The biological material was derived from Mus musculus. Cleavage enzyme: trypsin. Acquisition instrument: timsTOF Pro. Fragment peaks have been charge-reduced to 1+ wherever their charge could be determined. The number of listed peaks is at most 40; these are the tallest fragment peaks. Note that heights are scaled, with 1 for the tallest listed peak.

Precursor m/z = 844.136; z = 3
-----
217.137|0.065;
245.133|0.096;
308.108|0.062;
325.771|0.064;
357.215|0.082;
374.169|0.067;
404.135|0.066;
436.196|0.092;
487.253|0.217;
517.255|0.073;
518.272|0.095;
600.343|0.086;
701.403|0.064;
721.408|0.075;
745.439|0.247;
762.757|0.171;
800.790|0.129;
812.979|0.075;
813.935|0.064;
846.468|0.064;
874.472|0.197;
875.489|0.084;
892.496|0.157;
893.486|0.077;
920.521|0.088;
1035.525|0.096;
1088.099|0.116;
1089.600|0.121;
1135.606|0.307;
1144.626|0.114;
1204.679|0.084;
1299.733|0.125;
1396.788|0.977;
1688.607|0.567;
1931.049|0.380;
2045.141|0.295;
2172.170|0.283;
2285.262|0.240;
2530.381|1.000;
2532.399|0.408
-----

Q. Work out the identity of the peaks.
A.
a2	217.137
b2	245.133
internal-FC[Carbamidomethyl]K	436.196
b4	487.253
b8++	518.272
b5	600.343
b12++	721.408
y6	745.439
y19+++	762.757
y7	874.472
y15++	892.496
b15++	893.486
b8	1035.525
y9	1089.600
y11	1299.733
y12	1396.788
y16	1931.049
b18	2172.170
parent	2530.381

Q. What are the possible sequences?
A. MLLELFC[Carbamidomethyl]KVPPLSKEC[Carbamidomethyl]LIALR
Confidence: very high
Other candidates: none close